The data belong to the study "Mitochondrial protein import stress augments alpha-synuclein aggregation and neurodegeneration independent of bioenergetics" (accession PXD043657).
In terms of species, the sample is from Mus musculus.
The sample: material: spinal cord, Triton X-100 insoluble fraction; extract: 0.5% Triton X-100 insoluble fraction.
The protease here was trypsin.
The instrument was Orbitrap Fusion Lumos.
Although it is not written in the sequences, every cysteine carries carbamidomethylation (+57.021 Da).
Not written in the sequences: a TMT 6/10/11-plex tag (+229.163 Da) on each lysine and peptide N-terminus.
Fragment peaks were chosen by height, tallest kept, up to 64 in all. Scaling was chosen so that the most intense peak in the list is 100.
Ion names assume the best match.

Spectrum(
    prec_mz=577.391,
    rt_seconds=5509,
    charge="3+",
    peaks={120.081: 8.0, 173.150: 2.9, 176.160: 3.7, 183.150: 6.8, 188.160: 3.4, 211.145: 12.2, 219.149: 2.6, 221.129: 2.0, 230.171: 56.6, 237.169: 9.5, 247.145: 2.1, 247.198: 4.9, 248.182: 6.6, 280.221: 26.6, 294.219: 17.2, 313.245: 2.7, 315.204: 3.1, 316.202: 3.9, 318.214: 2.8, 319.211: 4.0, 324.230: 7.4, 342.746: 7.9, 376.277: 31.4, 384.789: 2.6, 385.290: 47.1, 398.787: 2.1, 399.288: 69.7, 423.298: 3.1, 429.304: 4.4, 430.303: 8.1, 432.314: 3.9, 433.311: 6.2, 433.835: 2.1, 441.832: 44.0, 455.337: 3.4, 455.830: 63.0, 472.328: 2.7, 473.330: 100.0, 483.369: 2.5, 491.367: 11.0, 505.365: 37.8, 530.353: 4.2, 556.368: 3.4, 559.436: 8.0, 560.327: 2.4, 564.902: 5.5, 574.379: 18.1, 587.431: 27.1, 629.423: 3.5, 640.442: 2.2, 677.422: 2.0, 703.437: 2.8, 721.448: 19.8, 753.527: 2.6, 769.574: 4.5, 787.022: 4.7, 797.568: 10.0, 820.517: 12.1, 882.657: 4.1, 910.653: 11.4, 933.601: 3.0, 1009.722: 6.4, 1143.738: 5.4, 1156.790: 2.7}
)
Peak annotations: 376.277 y1+ +K | 473.330 y2+ +P | 237.169 y2++ | 574.379 y3+ +T | 721.448 y4+ +F | 820.517 y5+ +V | 933.601 y6+ +I | 1143.738 y8+ +PL | 587.431 b1+ +K | 294.219 b1++ | 342.746 b2++ +P | 797.568 b3+ +L | 399.288 b3++ | 910.653 b4+ +I | 455.830 b4++ | 1009.722 b5+ +V | 505.365 b5++ | 1156.790 b6+ +F | 629.423 b7++ +T | 556.368 y3-H2O+ | 703.437 y4-H2O+ | 559.436 a1+ | 769.574 a3+ | 882.657 a4+ | 183.150 int(PL-CO) | 211.145 int(PL) | 219.149 int(VF-CO) | 247.145 int(VF) | 324.230 int(PLI) | 423.298 int(PLIV) | 120.081 imm F | 230.171 cleaved tag
Peptide matches: {"KPLIVFTPK": "confident, 99%"}
Mods: only the fixed ones | Formula: C76[13C]12H147N14[15N]3O17 | Share of listed intensity explained: 72% | Backbone bonds with an ion: 8 of 8 | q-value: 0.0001